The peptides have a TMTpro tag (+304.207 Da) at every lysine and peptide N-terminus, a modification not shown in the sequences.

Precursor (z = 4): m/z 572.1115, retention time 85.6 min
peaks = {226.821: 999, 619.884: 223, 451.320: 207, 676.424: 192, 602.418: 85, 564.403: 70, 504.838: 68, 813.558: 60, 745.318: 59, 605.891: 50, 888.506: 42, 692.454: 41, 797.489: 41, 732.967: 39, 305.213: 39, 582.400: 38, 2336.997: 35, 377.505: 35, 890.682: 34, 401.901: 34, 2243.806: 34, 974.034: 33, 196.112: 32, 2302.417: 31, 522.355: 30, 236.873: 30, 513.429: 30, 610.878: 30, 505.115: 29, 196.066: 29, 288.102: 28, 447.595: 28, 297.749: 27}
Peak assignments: 451.320 [y1 +K], 564.403 [y2 +I], 504.838 [b4++], 619.884 [b6++ +TE], 676.424 [b7++ +L], 732.967 [b8++ +L], 797.489 [b9++ +E], 610.878 [b6-H2O++], 305.213 [whole tag]
Possible peptides:
1. KTGITELLEQIK (99%)
Mods: only the fixed ones | Share of listed intensity explained: 33% | Cleavages seen: 7 of 11 | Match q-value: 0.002 | Source protein: Translation initiation factor IF-2 (infB, Q6MMS6) | Residues: 619-630 | Protein's organism: Bdellovibrio bacteriovorus | Order not fixed by the main ion series: K1-I4, T5-E6

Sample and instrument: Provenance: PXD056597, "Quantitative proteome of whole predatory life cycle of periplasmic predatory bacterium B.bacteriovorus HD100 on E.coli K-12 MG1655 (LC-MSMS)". Sample from Bdellovibrio bacteriovorus HD100. Digestion: trypsin. Tandem mass spectra were obtained on Orbitrap Fusion Lumos.